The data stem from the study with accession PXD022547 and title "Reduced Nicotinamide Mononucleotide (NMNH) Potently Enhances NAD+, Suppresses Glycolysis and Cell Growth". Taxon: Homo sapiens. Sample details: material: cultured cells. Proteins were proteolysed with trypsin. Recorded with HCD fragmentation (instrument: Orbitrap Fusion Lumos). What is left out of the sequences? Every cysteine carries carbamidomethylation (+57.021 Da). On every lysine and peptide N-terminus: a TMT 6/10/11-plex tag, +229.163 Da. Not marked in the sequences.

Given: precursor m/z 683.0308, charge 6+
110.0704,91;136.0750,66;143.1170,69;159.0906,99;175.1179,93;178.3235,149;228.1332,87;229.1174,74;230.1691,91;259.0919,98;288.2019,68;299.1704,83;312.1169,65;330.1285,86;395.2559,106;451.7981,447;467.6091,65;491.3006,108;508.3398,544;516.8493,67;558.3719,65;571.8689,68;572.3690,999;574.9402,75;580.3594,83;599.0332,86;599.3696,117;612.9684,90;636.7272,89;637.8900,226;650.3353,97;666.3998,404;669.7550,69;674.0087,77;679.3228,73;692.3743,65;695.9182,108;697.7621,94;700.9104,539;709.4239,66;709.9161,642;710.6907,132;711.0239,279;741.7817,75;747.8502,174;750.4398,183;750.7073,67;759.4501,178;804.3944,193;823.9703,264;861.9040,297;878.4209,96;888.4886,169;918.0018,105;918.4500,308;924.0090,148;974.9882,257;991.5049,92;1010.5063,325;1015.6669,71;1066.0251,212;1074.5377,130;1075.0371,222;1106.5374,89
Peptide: KMALIQMGSVEEAVQALIDLHNHDLGENH[Oxidation]HLR (0.50); KMALIQMGSVEEAVQALIDLHNHDLGENHH[Oxidation]LR (0.50)
These differ only in where the modification sits.
Protein's organism: Homo sapiens | Measured neutral mass: 4092.141 Da
Matched peaks, taking the likeliest candidate: 110.0704 [imm(H)], 175.1179 [y1], 228.1332 [int VQ], 229.1174 [int VE], 230.1691 [tag ion], 259.0919 [int EE], 288.2019 [y2], 299.1704 [int AVQ], 312.1169 [int EEA-H2O], 330.1285 [int EEA], 395.2559 [b3 2+], 451.7981 [b4 2+], 508.3398 [b5 2+], 572.3690 [b6 2+], 574.9402 [y14 3+], 637.8900 [b7 2+], 666.3998 [b8 2+], 674.0087 [y17 3+], 679.3228 [y11 2+], 700.9104 [b9-H2O 2+], 709.9161 [b9 2+], 747.8502 [y12 2+], 750.4398 [b10-H2O 2+], 759.4501 [b10 2+], 804.3944 [y13 2+], 823.9703 [b11 2+], 861.9040 [y14 2+], 878.4209 [y7], 888.4886 [b12 2+], 918.4500 [y15 2+], 924.0090 [b13 2+], 974.9882 [y16 2+], 991.5049 [y8], 1010.5063 [y17 2+], 1015.6669 [b5], 1066.0251 [y18-NH3 2+], 1074.5377 [y18 2+], 1075.0371 [y18 2+ isotope], 1106.5374 [y9]